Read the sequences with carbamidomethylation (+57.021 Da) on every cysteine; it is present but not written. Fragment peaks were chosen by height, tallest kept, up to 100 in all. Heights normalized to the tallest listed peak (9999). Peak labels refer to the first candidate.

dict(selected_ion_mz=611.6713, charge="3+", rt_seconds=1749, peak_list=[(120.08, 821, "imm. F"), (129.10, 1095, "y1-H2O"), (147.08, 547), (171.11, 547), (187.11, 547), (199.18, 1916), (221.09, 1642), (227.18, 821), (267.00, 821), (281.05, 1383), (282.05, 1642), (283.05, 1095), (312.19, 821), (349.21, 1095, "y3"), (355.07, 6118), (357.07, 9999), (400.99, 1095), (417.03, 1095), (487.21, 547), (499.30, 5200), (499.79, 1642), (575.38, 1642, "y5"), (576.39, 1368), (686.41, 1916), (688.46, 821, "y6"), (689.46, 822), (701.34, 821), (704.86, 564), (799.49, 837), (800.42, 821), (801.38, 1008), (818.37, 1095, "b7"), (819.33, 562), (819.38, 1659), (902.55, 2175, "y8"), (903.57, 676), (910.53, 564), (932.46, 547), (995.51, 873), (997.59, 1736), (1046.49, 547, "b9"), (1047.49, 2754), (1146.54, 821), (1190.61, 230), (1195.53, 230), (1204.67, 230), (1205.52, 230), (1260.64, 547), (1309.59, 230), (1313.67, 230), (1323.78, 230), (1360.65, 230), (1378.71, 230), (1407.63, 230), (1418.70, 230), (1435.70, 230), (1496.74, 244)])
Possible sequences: {"KFNEDPSIDVLLLTTK": "90%"}
Modified residues: none; Elemental formula: C83H137N19O27; Mass error: -0.6 ppm; Matched intensity: 14%; Cleavages seen: 6 of 15; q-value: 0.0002; Order not shown by the fragments: K1-S7, T14-K16

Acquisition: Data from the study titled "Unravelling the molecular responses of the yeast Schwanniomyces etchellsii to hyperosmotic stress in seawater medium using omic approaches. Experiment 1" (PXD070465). Sample conditions: organism: Schwanniomyces etchellsii; strain: CECT 11406; material: yeast cells. Digest: trypsin. These spectra were measured on TripleTOF 6600+.